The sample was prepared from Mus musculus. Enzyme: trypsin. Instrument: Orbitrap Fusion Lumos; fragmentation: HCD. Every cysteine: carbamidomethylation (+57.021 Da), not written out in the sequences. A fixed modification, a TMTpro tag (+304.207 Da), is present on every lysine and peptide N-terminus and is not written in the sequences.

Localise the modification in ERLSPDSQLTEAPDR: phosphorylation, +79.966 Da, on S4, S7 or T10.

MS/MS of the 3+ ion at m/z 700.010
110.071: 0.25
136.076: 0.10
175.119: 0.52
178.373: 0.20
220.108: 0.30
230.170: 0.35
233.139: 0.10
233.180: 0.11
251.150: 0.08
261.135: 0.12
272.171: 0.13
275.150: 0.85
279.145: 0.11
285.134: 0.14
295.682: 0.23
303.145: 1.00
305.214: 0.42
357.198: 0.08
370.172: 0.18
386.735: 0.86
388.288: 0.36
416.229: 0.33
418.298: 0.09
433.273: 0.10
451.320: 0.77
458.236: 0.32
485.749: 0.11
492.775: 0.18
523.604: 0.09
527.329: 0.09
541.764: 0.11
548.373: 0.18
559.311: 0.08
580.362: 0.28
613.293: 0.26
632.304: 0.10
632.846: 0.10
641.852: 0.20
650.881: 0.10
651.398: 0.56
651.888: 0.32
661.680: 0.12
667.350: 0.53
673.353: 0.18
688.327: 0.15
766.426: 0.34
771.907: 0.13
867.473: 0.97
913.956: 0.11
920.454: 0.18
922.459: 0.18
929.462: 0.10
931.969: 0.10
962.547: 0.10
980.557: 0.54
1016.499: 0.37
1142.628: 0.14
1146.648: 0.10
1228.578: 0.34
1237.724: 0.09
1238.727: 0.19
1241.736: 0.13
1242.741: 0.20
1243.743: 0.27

b6++ at 541.764, y9+ at 1016.499 and y11+ at 1228.578: consistent with S4, not with S7. Placement on S4 fits y6+ at 688.327, y9+ at 1016.499 and y11+ at 1228.578; placement on T10 does not. The site turns out to be S4: ERLS[+79.9663]PDSQLTEAPDR.

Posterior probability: 99%
Peaks accounted for:
| m/z | ion |
|---|---|
| 175.119 | y1+ +R |
| 458.236 | y4+ +APD |
| 688.327 | y6+ +TE |
| 929.462 | y8+ +QL |
| 1016.499 | y9+ +S |
| 1228.578 | y11+ +PD |
| 295.682 | b2++ +ER |
| 541.764 | b6++ |
| 370.172 | y3-NH3+ |
| 285.134 | y5-H2O++ |
| 386.735 | b4-H3PO4++ |
| 492.775 | b6-H3PO4++ |
| 771.907 | b11-H3PO4++ |
| 667.350 | precursor-H3PO4+++ |
| 305.214 | cleaved tag |